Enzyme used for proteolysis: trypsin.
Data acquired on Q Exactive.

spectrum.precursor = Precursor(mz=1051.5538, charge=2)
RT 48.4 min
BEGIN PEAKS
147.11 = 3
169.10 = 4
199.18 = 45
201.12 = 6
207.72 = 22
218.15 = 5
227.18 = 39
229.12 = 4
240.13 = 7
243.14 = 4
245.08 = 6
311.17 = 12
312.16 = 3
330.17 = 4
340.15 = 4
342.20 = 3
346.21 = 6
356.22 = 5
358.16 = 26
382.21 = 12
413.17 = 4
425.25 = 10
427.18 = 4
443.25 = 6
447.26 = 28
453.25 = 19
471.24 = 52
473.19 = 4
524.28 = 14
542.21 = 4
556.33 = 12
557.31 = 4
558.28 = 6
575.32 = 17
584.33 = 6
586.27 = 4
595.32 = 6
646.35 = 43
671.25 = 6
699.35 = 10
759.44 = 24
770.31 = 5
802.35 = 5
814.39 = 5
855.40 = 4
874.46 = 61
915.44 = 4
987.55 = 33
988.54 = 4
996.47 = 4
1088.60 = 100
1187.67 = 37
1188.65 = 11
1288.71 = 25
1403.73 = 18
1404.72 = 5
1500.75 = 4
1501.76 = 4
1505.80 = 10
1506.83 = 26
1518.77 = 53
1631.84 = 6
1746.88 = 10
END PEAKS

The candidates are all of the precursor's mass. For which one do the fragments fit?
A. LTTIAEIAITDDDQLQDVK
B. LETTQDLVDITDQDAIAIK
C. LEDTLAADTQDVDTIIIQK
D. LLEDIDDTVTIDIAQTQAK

Pick D, LLEDIDDTVTIDIAQTQAK. Matched b and y ions: 2 for A, 2 for B, 3 for C and 21 for D.

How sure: 99%
Fragment matches:
mz,ion
1088.60,y10
874.46,y8
1518.77,y14
471.24,b4
199.18,a2
646.35,y6
227.18,b2
1187.67,y11
987.55,y9
447.26,y4
358.16,internal-LED
1288.71,y12
759.44,y7
1403.73,y13
575.32,y5
556.33,a5
1746.88,y16
584.33,b5
201.12,y2-NH3
443.25,a4
346.21,y3
245.08,internal-ED
356.22,b3
218.15,y2
814.39,b7
1501.76,y14-H2O isotope
1500.75,y14-H2O
340.15,internal-LED-H2O
229.12,internal-DI
243.14,internal-LE
557.31,y5-H2O
915.44,b8
473.19,internal-EDID
330.17,internal-TID
342.20,internal-IDI
147.11,y1
312.16,internal-TID-H2O